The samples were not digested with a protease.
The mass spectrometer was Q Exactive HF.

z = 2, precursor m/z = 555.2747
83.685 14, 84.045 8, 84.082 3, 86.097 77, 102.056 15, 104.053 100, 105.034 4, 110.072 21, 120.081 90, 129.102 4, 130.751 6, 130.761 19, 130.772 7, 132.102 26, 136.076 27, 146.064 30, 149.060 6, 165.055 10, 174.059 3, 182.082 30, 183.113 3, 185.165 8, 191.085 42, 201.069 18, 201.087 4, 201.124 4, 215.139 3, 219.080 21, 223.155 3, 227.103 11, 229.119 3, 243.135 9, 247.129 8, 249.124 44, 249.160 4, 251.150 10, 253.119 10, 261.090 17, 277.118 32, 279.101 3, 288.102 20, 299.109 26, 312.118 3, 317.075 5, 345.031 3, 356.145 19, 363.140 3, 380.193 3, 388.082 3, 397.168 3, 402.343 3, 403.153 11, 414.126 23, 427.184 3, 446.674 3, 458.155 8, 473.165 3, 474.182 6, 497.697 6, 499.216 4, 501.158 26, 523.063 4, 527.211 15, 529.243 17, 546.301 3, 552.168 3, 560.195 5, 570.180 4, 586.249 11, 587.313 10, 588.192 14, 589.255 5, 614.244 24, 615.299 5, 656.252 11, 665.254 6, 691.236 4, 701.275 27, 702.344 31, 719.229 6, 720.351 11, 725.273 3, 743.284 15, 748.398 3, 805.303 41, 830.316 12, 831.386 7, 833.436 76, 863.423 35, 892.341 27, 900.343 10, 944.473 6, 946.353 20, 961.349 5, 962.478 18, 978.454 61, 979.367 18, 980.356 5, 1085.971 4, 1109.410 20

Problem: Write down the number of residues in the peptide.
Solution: It has 9 residues.

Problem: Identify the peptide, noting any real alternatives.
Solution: FEIRTTDDL
Match confidence: 99%
Close rivals: none close

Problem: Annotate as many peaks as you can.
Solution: 84.045 (immonium E-H2O), 86.097 (immonium L/I), 102.056 (immonium E), 120.081 (immonium F), 132.102 (y1), 229.119 (y2-H2O), 247.129 (y2), 249.124 (a2), 277.118 (b2), 546.301 (b4), 702.344 (y6-H2O), 720.351 (y6), 748.398 (b6), 833.436 (y7), 863.423 (b7), 944.473 (y8-H2O), 962.478 (y8), 978.454 (b8)

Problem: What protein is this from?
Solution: Glia maturation factor gamma (GMFG, O60234), residues 121 to 129.

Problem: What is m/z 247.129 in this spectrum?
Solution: The peak at m/z 247.129 is assigned to y2, which represents the last 2 residues (DL), charge 1+.

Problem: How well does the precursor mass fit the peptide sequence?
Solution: Expected m/z 555.2773; deviation -4.7 ppm.

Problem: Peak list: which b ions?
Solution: b2, b4, b6, b7 and b8.